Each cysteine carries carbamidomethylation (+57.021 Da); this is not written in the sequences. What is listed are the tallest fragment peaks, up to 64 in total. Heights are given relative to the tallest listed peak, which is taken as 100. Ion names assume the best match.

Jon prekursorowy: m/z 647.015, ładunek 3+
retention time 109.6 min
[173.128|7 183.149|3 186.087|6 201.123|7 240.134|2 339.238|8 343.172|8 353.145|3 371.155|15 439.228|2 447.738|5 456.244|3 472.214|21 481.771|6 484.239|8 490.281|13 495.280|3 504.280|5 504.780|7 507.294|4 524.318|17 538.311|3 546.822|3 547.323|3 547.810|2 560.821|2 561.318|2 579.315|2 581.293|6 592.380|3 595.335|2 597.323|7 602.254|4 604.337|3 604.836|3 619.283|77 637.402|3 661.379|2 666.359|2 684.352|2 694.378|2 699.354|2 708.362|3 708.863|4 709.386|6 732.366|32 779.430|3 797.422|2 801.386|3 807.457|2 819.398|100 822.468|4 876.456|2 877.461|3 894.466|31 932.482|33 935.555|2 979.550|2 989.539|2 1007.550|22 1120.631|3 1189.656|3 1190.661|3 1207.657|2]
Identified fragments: y3 +D[-18.0106]AR 343.172; y4 +E 472.214; y5 +F 619.283; y6 +L 732.366; y7 +S 819.398; y8 +I 932.482; y13^2 708.362; b2 +GQ 186.087; b5 +KPL 524.318; b9 894.466; b9^2 447.738; b10 +I 1007.550; b10^2 504.280; b11 +I 1120.631; b11^2 560.821; b12 +S 1207.657; b12^2 604.337; y5-NH3 602.254; y7-H2O 801.386; y13-H2O^2 699.354; b5-NH3 507.294; b9-H2O 876.456; b9-NH3^2 439.228; b10-H2O 989.539; b12-H2O 1189.656; b12-H2O^2 595.335; a10 979.550; int(IS-CO) 173.128; int(IS) 201.123; int(KPL) 339.238; int(PGTD) 371.155; int(PGTDI) 484.239; int(PLPGTD) 581.293; int(PGTDII) 597.323; b10^2 13C 504.780; b11^2 13C 561.318; b12^2 13C 604.836; y13^2 13C 708.863; b12-H2O 13C 1190.661
Call: GQKPLPGTDIISLFED[-18.0106]AR [85%]
Mods: dehydration on D16
Intensity explained: 86%
Precursor neutral mass: 1938.023 Da
Residues whose order the peaks leave open: G1-Q2, K3-L5, P6-D9, D16-R18

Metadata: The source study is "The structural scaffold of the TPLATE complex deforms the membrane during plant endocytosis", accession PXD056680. The material is from Arabidopsis thaliana. The peptides result from digestion with trypsin.